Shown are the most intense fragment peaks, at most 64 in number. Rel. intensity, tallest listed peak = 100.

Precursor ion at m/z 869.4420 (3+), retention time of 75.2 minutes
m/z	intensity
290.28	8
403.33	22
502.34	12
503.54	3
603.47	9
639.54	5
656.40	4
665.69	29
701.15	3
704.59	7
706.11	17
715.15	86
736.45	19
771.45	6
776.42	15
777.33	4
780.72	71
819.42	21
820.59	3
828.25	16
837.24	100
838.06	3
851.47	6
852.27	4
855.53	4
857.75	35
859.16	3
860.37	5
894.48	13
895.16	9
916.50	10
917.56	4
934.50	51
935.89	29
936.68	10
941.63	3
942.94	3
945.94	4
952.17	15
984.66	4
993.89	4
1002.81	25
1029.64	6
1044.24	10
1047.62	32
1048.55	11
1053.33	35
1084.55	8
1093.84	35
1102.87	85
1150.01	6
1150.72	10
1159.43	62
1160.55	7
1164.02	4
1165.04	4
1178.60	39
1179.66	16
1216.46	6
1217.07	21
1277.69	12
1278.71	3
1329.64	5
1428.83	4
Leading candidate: SVGIHLEPGPDGGLVMLDDTTVLDR, 0.99
Modified residues: none; Explained intensity: 86%; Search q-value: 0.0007; Protein: DNA-binding protein (BatF92_21130, A0A0P0F5E1); Location: 49-73; Organism: Bacteroides thetaiotaomicron; Order not shown by the fragments: S1-E7, P8-G9, P10-L14
Identified fragments:
290.28	8	y2
403.33	22	y3
502.34	12	y4
503.54	3	?
603.47	9	y5
639.54	5	y11^2
656.40	4	b14-H2O^2
665.69	29	b14^2
701.15	3	?
704.59	7	y6
706.11	17	b15-H2O^2
715.15	86	b15^2
736.45	19	b7
771.45	6	b16-H2O^2
776.42	15	?
777.33	4	?
780.72	71	b16^2
819.42	21	y7
820.59	3	y7 iso1
828.25	16	b17-H2O^2
837.24	100	b17^2
838.06	3	?
851.47	6	?
852.27	4	?
855.53	4	?
857.75	35	?
859.16	3	y16^2
860.37	5	?
894.48	13	b18^2
895.16	9	?
916.50	10	y8-H2O
917.56	4	?
934.50	51	y8
935.89	29	y18^2
936.68	10	?
941.63	3	?
942.94	3	?
945.94	4	?
952.17	15	b19^2
984.66	4	?
993.89	4	?
1002.81	25	b20^2
1029.64	6	y9-H2O
1044.24	10	b21-H2O^2
1047.62	32	y9
1048.55	11	y9 iso1
1053.33	35	b21^2
1084.55	8	b11-H2O
1093.84	35	b22-H2O^2
1102.87	85	b22^2
1150.01	6	?
1150.72	10	?
1159.43	62	b23^2
1160.55	7	?
1164.02	4	?
1165.04	4	?
1178.60	39	y10
1179.66	16	y10 iso1
1216.46	6	?
1217.07	21	b24^2
1277.69	12	y11
1278.71	3	y11 iso1
1329.64	5	b14
1428.83	4	b15

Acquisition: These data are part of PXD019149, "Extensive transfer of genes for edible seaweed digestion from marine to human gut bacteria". The biological source of the sample is Bacteroides thetaiotaomicron. Sample conditions: strain: 3731. The proteins had been digested by trypsin. MS/MS on LTQ Orbitrap Classic, fragmentation by CID. Fragments were measured at unit resolution, so match them within 0.5 m/z.